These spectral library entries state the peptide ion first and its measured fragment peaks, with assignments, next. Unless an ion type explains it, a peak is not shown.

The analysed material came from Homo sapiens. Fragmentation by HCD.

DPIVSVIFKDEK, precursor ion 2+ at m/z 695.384
102.055 3 imm(E)
120.081 18 imm(F)
129.103 21 y(1)-H2O
130.086 8 y(1)-NH3
147.113 13 y(1)
169.097 7 internal VS-H2O
183.149 14 internal PI-CO
185.092 26 a(2)
185.165 3 internal IV-CO
187.108 9 internal VS
211.144 15 internal PI
213.087 56 b(2)
213.160 6 internal IV
258.145 16 y(2)-H2O
268.166 2 internal VSV-H2O
276.156 10 y(2)
276.169 9 internal FK
286.176 2 internal VSV
298.175 8 a(3)
300.192 11 internal IVS
308.160 8 b(3)-H2O
310.213 6 internal PIV
326.170 83 b(3)
391.182 10 y(3)
397.244 9 a(4)
407.226 2 b(4)-H2O
425.240 20 b(4)
494.263 12 b(5)-H2O
504.284 2 internal IFKD
512.272 8 b(5)
519.279 17 y(4)
520.237 7 internal FKDE
589.349 2 y(10)++
593.330 12 b(6)-H2O
637.871 18 y(11)++
666.345 30 y(5)
724.419 2 b(7)
779.429 30 y(6)
878.499 16 y(7)
947.516 7 y(8)-H2O
965.529 100 y(8)
1046.589 3 y(9)-H2O
1064.596 71 y(9)
1177.683 19 y(10)
ID confidence: near certain

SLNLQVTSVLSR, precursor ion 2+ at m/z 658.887
173.129 49 a(2)
175.120 7 y(1)
183.114 4 b(2)-H2O
185.166 22 internal VL-CO
200.140 26 internal LN-CO
201.125 33 b(2)
213.162 6 internal VL
228.136 16 internal LN
315.169 52 b(3)
356.196 6 internal NLQ
375.238 7 y(3)
400.260 5 a(4)
428.255 22 b(4)
436.256 7 y(8)-H2O++
539.289 5 b(5)-NH3
561.338 18 y(5)
662.387 81 y(6)
743.442 4 y(7)-H2O
761.457 83 y(7)
872.495 16 y(8)-NH3
889.516 100 y(8)
1002.599 34 y(9)
1116.651 18 y(10)
ID confidence: near certain

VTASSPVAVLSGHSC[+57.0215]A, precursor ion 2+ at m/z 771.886
159.077 3 internal AS
169.133 13 internal PV-CO
173.092 9 internal TA
173.129 25 a(2)
183.113 42 b(2)-H2O
197.129 10 internal PV
201.124 38 b(2)
254.150 40 b(3)-H2O
268.166 11 internal PVA
272.161 7 b(3)
282.119 6 internal SGH
331.196 2 a(4)
337.117 3 y(3)
341.182 16 b(4)-H2O
347.157 2 internal TASS
355.198 2 internal SPVA
359.193 11 b(4)
367.235 7 internal PVAV
369.150 3 internal SGHS
395.207 3 internal LSGH
418.231 2 a(5)
428.215 17 b(5)-H2O
446.223 8 b(5)
456.172 2 y(4)-H2O
474.178 11 y(4)
513.187 3 y(5)-H2O
531.199 21 y(5)
549.275 26 y(11)++
600.217 3 y(6)-H2O
618.230 38 y(6)
695.372 3 b(8)-H2O
731.316 53 y(7)
762.872 2 p-H2O++
830.387 27 y(8)
901.420 39 y(9)
1000.486 8 y(10)
1079.527 8 y(11)-H2O
1097.544 100 y(11)
1184.576 18 y(12)
1271.610 18 y(13)
1342.641 15 y(14)
ID confidence: near certain

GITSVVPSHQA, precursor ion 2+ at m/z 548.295
110.072 8 imm(H)
143.118 34 a(2)
159.113 2 internal SV-CO
161.093 3 internal TS-CO
171.077 7 internal TS-H2O
171.113 22 b(2)
171.149 2 internal VV-CO
187.108 3 internal SV
189.087 6 internal TS
197.129 2 internal VP
199.144 3 internal VV
200.103 3 y(2)-H2O
201.087 2 y(2)-NH3
215.139 2 internal IT
218.115 4 y(2)
225.099 3 internal SH
254.150 6 b(3)-H2O
266.125 7 internal HQ
270.146 17 internal TSV-H2O
272.161 11 b(3)
288.156 8 internal TSV
304.140 6 internal PSH-H2O
322.151 8 internal PSH
341.183 13 b(4)-H2O
355.173 20 y(3)
359.191 2 b(4)
387.223 2 internal TSVV
421.221 6 internal VPSH
430.268 4 a(5)
440.252 14 b(5)-H2O
442.205 6 y(4)
450.211 13 internal PSHQ
458.261 4 b(5)
521.243 7 y(5)-H2O
522.234 6 y(5)-NH3
539.258 100 y(5)
620.318 2 y(6)-H2O
621.303 3 y(6)-NH3
638.327 55 y(6)
737.393 11 y(7)
824.428 12 y(8)
907.460 1 y(9)-H2O
925.479 11 y(9)
ID confidence: near certain

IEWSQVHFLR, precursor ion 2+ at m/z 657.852
110.071 12 imm(H)
120.081 19 imm(F)
158.092 4 y(1)-NH3
159.092 96 imm(W)
175.119 28 y(1)
215.139 50 a(2)
216.098 8 internal SQ
228.134 5 internal QV
233.165 8 internal FL-CO
243.134 36 b(2)
261.160 4 internal FL
271.177 3 y(2)-NH3
274.117 7 internal WS
285.134 8 internal HF
288.134 7 internal EW-CO
288.203 19 y(2)
298.118 6 internal EW-H2O
316.130 4 internal EW
384.167 5 internal WSQ-H2O
391.720 5 y(6)-NH3++
402.177 7 internal WSQ
418.246 4 y(3)-NH3
429.214 6 b(3)
435.270 35 y(3)
443.748 11 y(7)++
452.226 4 internal SQVH
528.274 32 y(8)-NH3++
536.788 12 y(8)++
555.303 7 y(4)-NH3
572.329 60 y(4)
592.304 13 y(9)-H2O++
671.398 40 y(5)
782.432 5 y(6)-NH3
799.456 36 y(6)
868.478 4 y(7)-H2O
869.461 9 y(7)-NH3
880.435 3 b(7)
886.488 100 y(7)
1055.547 8 y(8)-NH3
1072.566 92 y(8)
1183.599 6 y(9)-H2O
1184.585 4 y(9)-NH3
1201.609 25 y(9)
ID confidence: near certain